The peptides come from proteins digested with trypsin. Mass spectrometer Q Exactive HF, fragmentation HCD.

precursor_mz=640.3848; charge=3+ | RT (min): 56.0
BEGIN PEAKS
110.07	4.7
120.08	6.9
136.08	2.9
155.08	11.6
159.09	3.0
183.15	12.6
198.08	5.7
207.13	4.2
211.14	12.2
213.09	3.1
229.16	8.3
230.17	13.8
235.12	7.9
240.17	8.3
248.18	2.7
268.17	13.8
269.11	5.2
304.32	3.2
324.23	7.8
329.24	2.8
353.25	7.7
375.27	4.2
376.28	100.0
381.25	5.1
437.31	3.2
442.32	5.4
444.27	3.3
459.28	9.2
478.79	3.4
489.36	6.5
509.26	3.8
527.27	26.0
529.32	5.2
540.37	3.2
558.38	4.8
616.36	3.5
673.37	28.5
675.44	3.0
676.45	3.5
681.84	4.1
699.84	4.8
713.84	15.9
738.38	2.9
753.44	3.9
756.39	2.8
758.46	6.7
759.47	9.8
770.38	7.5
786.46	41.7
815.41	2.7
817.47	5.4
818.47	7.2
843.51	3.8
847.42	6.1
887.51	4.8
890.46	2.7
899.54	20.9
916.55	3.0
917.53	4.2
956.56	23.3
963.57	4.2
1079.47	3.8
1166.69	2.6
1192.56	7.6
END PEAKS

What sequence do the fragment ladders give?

Given a precursor m/z of 640.3848 and a charge of 3+, the neutral mass equals 1918.133 Da.

Reading from the C-terminal end, the y series starts at water plus a proton (19.018):
y1 376.28: +357.26 = K(+229.16)
y2 527.27: +150.99 = C(+47.98)
y4 753.44: +226.17 = a gap consistent with L/I + L/I
y6 963.57: +210.13 = a gap that fits L/I + P (order open)
MH+ - last y ion: 955.57 = a gap, not read here

For the b series, read from the N-terminus and start from a proton (1.007):
b ion 529.32: +528.31 = a gap that fits L/I + W, after taking off the terminal +229.16 (order open)
b ion 616.36: +87.04 = S
b ion 673.37: +57.01 = G
b ion 786.46: +113.09 = L/I
b ion 899.54: +113.08 = L/I
b ion 956.56: +57.02 = G
b ion 1166.69: +210.13 = a gap that fits L/I + P (order open)

Result: [528.31 Da]SGLLG[210.13 Da][226.17 Da]C[Trioxidation]K[TMT6plex], incomplete where a mass is shown. Read L as L or I.

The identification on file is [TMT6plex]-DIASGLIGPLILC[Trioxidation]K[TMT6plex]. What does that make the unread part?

528.31 Da is [TMT6plex]-DIA, whose residues add up to 528.311.
210.13 Da is PL, whose residues add up to 210.137.
226.17 Da is IL, whose residues add up to 226.168.
Peptide mass: 1918.121 Da (calculated).

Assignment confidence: strong
What each peak is: [(376.28, "y1"), (786.46, "b6"), (673.37, "b5"), (527.27, "y2"), (956.56, "b8"), (899.54, "b7"), (230.17, "whole tag"), (268.17, "int. IGP"), (183.15, "int. PL-CO"), (211.14, "int. PL"), (155.08, "int. GP"), (324.23, "int. PLI"), (758.46, "a6"), (529.32, "b3"), (381.25, "int. LIGP"), (963.57, "y6"), (753.44, "y4"), (509.26, "y2-H2O"), (616.36, "b4"), (437.31, "int. PLIL"), (1166.69, "b10")]